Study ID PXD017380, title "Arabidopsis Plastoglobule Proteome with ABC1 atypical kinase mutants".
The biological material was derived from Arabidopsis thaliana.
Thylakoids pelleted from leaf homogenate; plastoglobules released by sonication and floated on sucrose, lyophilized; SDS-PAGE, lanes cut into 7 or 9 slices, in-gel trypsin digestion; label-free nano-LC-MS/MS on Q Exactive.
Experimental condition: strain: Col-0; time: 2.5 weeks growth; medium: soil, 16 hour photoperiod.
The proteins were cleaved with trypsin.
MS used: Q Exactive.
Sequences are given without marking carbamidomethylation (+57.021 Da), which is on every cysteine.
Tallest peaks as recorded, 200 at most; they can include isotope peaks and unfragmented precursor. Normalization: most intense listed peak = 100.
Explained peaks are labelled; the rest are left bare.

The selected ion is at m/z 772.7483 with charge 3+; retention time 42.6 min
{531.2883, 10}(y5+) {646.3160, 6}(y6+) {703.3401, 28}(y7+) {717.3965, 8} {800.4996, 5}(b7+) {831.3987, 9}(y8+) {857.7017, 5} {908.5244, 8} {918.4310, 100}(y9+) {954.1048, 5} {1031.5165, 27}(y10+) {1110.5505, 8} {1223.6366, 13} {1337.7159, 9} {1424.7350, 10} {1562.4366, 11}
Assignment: TLYPVLLSNGNLISQGDIEGGR
Conf.: 90%
Formula: C101H166N28O34 | Error: +4.7 ppm | Bond coverage: 7 of 21 | Precursor neutral mass: 2315.223 Da